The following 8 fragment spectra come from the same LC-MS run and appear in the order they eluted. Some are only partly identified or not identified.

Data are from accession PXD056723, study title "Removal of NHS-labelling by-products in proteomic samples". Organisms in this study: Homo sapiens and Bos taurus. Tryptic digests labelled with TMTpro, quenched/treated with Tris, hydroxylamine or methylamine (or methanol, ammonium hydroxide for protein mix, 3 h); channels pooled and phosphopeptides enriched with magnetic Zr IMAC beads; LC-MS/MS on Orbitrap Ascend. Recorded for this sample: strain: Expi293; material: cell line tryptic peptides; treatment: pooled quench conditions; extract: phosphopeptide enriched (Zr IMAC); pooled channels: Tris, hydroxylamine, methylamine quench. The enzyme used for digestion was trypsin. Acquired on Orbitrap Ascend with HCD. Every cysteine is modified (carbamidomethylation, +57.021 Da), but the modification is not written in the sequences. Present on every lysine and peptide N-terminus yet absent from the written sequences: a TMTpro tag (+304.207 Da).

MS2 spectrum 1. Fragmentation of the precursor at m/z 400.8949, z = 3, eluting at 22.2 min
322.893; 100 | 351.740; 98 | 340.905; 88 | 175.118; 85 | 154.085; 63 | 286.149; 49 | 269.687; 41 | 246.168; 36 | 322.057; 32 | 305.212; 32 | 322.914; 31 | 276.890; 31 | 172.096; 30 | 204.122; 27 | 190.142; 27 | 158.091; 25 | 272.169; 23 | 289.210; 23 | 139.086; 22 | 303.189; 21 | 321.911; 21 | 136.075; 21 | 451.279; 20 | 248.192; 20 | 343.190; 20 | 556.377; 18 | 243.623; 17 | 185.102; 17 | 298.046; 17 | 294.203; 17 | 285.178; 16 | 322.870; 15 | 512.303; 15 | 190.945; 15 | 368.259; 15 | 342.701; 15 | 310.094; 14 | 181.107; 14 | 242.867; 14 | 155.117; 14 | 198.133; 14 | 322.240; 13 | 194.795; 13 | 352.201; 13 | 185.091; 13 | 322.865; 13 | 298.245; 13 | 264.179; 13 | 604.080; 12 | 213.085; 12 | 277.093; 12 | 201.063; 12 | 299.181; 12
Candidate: unidentified
Precursor neutral mass: 1199.663 Da

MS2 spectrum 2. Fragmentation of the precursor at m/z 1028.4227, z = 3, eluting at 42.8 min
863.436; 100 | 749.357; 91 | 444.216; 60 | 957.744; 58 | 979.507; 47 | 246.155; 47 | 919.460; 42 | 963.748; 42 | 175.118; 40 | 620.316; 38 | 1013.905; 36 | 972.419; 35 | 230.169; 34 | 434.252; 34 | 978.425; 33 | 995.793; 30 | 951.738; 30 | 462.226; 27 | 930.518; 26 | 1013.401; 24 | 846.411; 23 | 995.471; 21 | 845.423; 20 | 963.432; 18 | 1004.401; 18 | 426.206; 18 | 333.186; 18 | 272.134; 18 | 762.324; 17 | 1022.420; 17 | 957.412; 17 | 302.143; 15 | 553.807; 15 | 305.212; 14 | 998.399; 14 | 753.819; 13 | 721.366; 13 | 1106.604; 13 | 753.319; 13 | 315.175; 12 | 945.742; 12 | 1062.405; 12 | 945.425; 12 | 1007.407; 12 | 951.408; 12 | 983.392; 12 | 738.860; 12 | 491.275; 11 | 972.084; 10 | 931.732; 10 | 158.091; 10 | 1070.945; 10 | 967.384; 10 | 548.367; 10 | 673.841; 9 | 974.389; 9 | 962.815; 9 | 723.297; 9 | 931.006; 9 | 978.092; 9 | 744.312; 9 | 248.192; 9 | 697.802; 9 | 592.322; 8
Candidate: none found
Precursor neutral mass: 3082.246 Da

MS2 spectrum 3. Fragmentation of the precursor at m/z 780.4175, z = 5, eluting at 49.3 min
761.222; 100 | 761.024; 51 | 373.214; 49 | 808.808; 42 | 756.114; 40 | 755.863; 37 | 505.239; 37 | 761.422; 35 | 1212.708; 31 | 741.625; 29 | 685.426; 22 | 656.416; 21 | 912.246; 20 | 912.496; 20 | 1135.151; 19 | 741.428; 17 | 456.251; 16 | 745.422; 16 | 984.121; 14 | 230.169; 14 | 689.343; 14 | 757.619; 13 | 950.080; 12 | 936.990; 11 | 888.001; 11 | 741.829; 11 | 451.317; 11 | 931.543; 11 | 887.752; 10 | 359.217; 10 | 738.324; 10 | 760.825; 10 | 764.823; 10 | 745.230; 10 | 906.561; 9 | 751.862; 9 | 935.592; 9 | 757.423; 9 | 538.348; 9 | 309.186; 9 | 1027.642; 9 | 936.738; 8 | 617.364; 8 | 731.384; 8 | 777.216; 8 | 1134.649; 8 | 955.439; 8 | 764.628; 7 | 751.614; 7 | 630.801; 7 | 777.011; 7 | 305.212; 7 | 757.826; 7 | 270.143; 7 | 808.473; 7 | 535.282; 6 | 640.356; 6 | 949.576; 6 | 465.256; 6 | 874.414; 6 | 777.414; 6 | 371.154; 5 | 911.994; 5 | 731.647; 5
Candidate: no peptide assigned
Precursor neutral mass: 3897.051 Da

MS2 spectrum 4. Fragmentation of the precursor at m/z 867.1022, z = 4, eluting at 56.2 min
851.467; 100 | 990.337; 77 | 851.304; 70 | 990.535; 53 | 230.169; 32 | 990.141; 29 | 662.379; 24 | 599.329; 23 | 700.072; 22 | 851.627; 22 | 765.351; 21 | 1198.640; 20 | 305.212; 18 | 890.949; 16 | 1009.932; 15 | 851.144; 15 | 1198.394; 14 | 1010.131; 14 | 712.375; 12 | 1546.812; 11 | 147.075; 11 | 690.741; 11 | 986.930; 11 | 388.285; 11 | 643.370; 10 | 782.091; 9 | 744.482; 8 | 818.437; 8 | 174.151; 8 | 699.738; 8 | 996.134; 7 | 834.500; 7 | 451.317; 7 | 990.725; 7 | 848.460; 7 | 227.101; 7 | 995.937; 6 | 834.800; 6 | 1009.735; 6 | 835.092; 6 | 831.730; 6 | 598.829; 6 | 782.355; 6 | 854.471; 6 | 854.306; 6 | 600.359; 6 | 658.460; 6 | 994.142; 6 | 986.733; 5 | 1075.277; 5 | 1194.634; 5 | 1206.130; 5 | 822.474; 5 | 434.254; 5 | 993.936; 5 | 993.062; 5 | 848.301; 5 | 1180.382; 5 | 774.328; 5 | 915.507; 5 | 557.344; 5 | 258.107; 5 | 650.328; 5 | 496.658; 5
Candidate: unidentified
Precursor neutral mass: 3464.380 Da

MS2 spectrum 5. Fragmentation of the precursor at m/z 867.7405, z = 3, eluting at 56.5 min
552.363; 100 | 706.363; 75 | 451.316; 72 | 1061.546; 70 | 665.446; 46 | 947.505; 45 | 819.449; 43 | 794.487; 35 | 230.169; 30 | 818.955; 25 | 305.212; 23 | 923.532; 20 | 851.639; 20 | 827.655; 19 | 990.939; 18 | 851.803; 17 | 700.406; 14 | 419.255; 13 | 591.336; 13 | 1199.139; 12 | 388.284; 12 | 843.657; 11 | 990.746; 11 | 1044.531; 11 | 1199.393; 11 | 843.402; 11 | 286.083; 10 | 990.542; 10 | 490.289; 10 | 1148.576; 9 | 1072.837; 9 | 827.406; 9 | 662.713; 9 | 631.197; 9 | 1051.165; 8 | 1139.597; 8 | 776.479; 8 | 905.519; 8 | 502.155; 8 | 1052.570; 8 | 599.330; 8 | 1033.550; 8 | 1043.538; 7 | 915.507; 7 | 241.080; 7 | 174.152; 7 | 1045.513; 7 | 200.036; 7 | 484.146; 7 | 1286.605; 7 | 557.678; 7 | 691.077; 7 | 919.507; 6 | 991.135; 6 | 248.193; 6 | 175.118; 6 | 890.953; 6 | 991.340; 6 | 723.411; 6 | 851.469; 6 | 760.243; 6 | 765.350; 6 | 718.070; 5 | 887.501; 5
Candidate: NATDLQNSS(ph)M(ox)SEEELTK, 85% / NATDLQNSSM(ox)S(ph)EEELTK, 10%
Too few site-determining ions to place the modification firmly.
Intensity explained: 59%
Cleavages seen: 15 of 16
From protein: Peroxisomal biogenesis factor 19 (PEX19, P40855)
Precursor neutral mass: 2600.200 Da
Assignments (best match):
552.363; 100 y2 | 706.363; 75 b4 | 451.316; 72 y1 | 1061.546; 70 b7 | 665.446; 46 y3 | 947.505; 45 b6 | 819.449; 43 b5 | 794.487; 35 y4 | 230.169; 30 ? | 818.955; 25 ? | 305.212; 23 intact tag | 923.532; 20 y5 | 851.639; 20 ? | 827.655; 19 ? | 990.939; 18 ? | 851.803; 17 ? | 700.406; 14 ? | 419.255; 13 b1 | 591.336; 13 b3 | 1199.139; 12 ? | 388.284; 12 ? | 843.657; 11 ? | 990.746; 11 ? | 1044.531; 11 ? | 1199.393; 11 ? | 843.402; 11 ? | 286.083; 10 ? | 990.542; 10 ? | 490.289; 10 b2 | 1148.576; 9 b8 | 1072.837; 9 ? | 827.406; 9 ? | 662.713; 9 ? | 631.197; 9 ? | 1051.165; 8 ? | 1139.597; 8 y7 | 776.479; 8 y4-H2O | 905.519; 8 y5-H2O | 502.155; 8 ? | 1052.570; 8 y6 | 599.330; 8 ? | 1033.550; 8 a7 | 1043.538; 7 b7-H2O | 915.507; 7 ? | 241.080; 7 ? | 174.152; 7 ? | 1045.513; 7 ? | 200.036; 7 ? | 484.146; 7 ? | 1286.605; 7 ? | 557.678; 7 ? | 691.077; 7 ? | 919.507; 6 a6 | 991.135; 6 ? | 248.193; 6 ? | 175.118; 6 ? | 890.953; 6 ? | 991.340; 6 ? | 723.411; 6 ? | 851.469; 6 ? | 760.243; 6 ? | 765.350; 6 ? | 718.070; 5 ? | 887.501; 5 ?

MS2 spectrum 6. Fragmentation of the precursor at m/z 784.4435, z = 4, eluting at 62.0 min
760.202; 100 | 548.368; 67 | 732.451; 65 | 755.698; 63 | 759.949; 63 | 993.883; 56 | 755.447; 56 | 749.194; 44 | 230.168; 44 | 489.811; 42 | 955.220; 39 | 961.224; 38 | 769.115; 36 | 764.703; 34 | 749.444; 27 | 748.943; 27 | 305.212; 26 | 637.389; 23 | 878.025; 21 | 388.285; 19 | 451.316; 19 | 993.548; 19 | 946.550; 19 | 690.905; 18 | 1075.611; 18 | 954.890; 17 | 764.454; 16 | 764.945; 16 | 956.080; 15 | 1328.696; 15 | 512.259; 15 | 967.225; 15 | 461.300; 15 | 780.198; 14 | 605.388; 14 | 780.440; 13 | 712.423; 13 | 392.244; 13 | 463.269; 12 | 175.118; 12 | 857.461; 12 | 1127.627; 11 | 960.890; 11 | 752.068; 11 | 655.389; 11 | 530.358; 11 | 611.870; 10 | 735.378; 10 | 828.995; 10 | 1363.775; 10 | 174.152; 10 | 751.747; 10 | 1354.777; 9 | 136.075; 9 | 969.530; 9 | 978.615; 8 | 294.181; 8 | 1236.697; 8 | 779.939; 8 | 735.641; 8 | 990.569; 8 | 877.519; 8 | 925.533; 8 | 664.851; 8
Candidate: SGPKPFSAPKPQTS(ph)PSPK, 85% / SGPKPFSAPKPQT(ph)SPSPK, 10%
Too few site-determining ions to place the modification firmly.
Intensity explained: 38%
Cleavages seen: 10 of 17
From protein: Adenylyl cyclase-associated protein 1 (CAP1, Q01518)
Precursor neutral mass: 3133.745 Da
Assignments (best match):
760.202; 100 parent-H3PO4^4 isotope | 548.368; 67 y2 | 732.451; 65 y4 | 755.698; 63 ? | 759.949; 63 parent-H3PO4^4 | 993.883; 56 ? | 755.447; 56 ? | 749.194; 44 ? | 230.168; 44 ? | 489.811; 42 b4^2 | 955.220; 39 ? | 961.224; 38 ? | 769.115; 36 ? | 764.703; 34 ? | 749.444; 27 ? | 748.943; 27 ? | 305.212; 26 intact tag | 637.389; 23 b10^3 | 878.025; 21 ? | 388.285; 19 ? | 451.316; 19 y1 | 993.548; 19 ? | 946.550; 19 ? | 690.905; 18 b8^2 | 1075.611; 18 ? | 954.890; 17 ? | 764.454; 16 int KPFS | 764.945; 16 ? | 956.080; 15 ? | 1328.696; 15 ? | 512.259; 15 ? | 967.225; 15 ? | 461.300; 15 ? | 780.198; 14 ? | 605.388; 14 ? | 780.440; 13 ? | 712.423; 13 b12^3 | 392.244; 13 b1 | 463.269; 12 ? | 175.118; 12 ? | 857.461; 12 ? | 1127.627; 11 y8-H3PO4 | 960.890; 11 ? | 752.068; 11 ? | 655.389; 11 b7^2 | 530.358; 11 y2-H2O | 611.870; 10 b6^2 | 735.378; 10 ? | 828.995; 10 y10-H3PO4^2 | 1363.775; 10 b8-NH3 | 174.152; 10 ? | 751.747; 10 ? | 1354.777; 9 ? | 136.075; 9 ? | 969.530; 9 ? | 978.615; 8 b4 | 294.181; 8 ? | 1236.697; 8 ? | 779.939; 8 parent-H2O^4 | 735.641; 8 ? | 990.569; 8 ? | 877.519; 8 ? | 925.533; 8 ? | 664.851; 8 ?

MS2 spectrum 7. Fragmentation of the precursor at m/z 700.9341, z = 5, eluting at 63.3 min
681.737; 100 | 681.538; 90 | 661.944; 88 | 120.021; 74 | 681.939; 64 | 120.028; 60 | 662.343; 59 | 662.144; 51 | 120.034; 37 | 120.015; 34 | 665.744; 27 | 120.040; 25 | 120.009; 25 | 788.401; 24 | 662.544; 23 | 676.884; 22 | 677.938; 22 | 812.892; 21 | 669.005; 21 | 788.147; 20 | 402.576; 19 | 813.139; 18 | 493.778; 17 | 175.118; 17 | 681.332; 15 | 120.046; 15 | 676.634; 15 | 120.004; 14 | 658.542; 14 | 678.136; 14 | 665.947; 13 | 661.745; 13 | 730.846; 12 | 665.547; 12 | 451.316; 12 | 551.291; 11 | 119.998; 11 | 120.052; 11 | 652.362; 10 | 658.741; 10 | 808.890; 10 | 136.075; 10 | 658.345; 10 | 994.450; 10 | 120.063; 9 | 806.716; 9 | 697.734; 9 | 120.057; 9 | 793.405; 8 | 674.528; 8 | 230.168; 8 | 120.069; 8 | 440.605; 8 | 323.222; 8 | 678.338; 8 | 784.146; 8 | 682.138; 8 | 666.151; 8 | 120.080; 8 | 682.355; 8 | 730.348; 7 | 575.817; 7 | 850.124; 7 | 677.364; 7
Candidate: unknown
Precursor neutral mass: 3499.634 Da

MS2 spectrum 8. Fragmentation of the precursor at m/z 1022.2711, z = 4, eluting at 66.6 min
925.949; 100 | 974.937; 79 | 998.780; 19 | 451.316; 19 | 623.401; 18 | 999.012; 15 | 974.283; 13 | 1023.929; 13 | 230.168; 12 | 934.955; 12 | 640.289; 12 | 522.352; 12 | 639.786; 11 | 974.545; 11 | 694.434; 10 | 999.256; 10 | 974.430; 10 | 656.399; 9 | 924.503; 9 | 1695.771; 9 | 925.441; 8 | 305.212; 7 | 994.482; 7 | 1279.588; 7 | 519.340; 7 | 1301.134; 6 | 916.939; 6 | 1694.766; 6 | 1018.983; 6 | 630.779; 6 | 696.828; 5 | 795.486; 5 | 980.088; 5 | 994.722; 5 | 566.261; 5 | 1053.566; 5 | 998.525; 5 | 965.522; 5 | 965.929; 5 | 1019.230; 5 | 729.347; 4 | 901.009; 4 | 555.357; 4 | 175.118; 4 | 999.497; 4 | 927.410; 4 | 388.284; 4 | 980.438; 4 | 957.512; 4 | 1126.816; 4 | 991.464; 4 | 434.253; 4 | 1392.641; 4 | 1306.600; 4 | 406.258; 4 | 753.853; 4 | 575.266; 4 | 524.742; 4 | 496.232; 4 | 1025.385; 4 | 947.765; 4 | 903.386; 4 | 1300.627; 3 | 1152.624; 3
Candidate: not identified
Precursor neutral mass: 4085.055 Da